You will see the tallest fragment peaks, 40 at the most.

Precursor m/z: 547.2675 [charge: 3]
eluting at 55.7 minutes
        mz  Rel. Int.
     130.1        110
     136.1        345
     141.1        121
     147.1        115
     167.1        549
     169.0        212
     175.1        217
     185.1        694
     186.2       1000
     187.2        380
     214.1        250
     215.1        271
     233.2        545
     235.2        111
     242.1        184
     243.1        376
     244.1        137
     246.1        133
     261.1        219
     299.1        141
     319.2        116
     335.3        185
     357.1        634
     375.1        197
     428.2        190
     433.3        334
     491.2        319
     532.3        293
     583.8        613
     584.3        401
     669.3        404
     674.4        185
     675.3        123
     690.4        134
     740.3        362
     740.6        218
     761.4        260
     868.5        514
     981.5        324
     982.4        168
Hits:
- EMNVGQLQAHVNSGR | 0.99
Mods: none; Mass error: -5.5 ppm; Matched intensity: 54%; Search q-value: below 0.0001; Species: Prymnesium parvum; Neutral mass: 1638.781 Da; Order not fixed by the main ion series: E1-M2, G5-Q6, S13-G14
Matched peaks: 175.1 (y1); 214.1 (y2-H2O); 215.1 (y2-NH3); 233.2 (a2); 243.1 (b2-H2O); 261.1 (b2); 319.2 (y3); 335.3 (y6++); 357.1 (b3-H2O); 375.1 (b3); 433.3 (y4); 491.2 (y9++); 532.3 (y5); 583.8 (y11++); 669.3 (y6); 690.4 (y13++); 740.3 (y7); 868.5 (y8); 981.5 (y9); 982.4 (y9 isotope)

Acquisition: Biological source: Prymnesium parvum. Conditions of this sample: strain: 12B1; material: lyophilized cell pellet; extract: tryptic peptides (urea/SDS lysate). Proteins were subjected to digestion with trypsin. The peptide ions were fragmented by HCD; the mass spectrometer was Orbitrap Fusion. Fragment tolerance: 0.5 m/z.